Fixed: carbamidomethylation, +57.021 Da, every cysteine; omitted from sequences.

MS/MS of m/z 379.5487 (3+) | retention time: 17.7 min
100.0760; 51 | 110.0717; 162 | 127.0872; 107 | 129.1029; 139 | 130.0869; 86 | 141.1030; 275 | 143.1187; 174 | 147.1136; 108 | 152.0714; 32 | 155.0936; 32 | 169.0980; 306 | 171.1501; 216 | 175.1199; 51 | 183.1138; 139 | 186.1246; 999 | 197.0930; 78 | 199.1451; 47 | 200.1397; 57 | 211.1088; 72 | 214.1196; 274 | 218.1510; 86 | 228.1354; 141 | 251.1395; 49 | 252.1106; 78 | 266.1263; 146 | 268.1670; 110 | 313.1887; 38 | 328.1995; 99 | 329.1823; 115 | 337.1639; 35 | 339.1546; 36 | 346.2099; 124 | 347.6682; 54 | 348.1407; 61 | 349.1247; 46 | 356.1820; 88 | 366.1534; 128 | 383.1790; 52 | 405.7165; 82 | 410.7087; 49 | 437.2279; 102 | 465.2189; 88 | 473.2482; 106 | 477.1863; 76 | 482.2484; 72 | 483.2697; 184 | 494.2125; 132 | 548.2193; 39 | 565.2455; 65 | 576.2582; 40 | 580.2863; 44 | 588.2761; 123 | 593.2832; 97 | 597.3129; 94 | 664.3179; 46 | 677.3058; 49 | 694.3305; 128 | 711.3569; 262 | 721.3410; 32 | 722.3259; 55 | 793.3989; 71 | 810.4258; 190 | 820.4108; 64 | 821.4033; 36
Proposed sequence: INVVNNHQAK (90%)
PTMs: none
Calculated mass: 1135.6098 Da
Organism: Homo sapiens
Order not shown by the fragments: I1-N2
Interpreted peaks:
100.0760; 51 ? | 110.0717; 162 immonium H | 127.0872; 107 ? | 129.1029; 139 y1-H2O | 130.0869; 86 y1-NH3 | 141.1030; 275 ? | 143.1187; 174 ? | 147.1136; 108 y1 | 152.0714; 32 ? | 155.0936; 32 ? | 169.0980; 306 ? | 171.1501; 216 ? | 175.1199; 51 ? | 183.1138; 139 ? | 186.1246; 999 ? | 197.0930; 78 ? | 199.1451; 47 ? | 200.1397; 57 a2 | 211.1088; 72 b2-NH3 | 214.1196; 274 ? | 218.1510; 86 y2 | 228.1354; 141 b2 | 251.1395; 49 ? | 252.1106; 78 ? | 266.1263; 146 ? | 268.1670; 110 ? | 313.1887; 38 internal-NVV | 328.1995; 99 y3-H2O | 329.1823; 115 y3-NH3 | 337.1639; 35 internal-HQA | 339.1546; 36 ? | 346.2099; 124 y3 | 347.6682; 54 y6-NH3²⁺ | 348.1407; 61 ? | 349.1247; 46 ? | 356.1820; 88 y6²⁺ | 366.1534; 128 internal-NNH | 383.1790; 52 ? | 405.7165; 82 y7²⁺ | 410.7087; 49 ? | 437.2279; 102 ? | 465.2189; 88 ? | 473.2482; 106 ? | 477.1863; 76 ? | 482.2484; 72 ? | 483.2697; 184 y4 | 494.2125; 132 internal-NNHQ | 548.2193; 39 ? | 565.2455; 65 ? | 576.2582; 40 ? | 580.2863; 44 y5-NH3 | 588.2761; 123 ? | 593.2832; 97 ? | 597.3129; 94 y5 | 664.3179; 46 ? | 677.3058; 49 ? | 694.3305; 128 y6-NH3 | 711.3569; 262 y6 | 721.3410; 32 ? | 722.3259; 55 ? | 793.3989; 71 y7-NH3 | 810.4258; 190 y7 | 820.4108; 64 ? | 821.4033; 36 ?

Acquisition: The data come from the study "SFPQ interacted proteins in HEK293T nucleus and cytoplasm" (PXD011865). The sample is from Homo sapiens. Sample conditions: strain: HEK293T; material: cytoplasmic fraction; extract: anti-SFPQ immunoprecipitation. The enzyme used for digestion was trypsin. Fragmentation was carried out by HCD, with LTQ Orbitrap Elite as the instrument.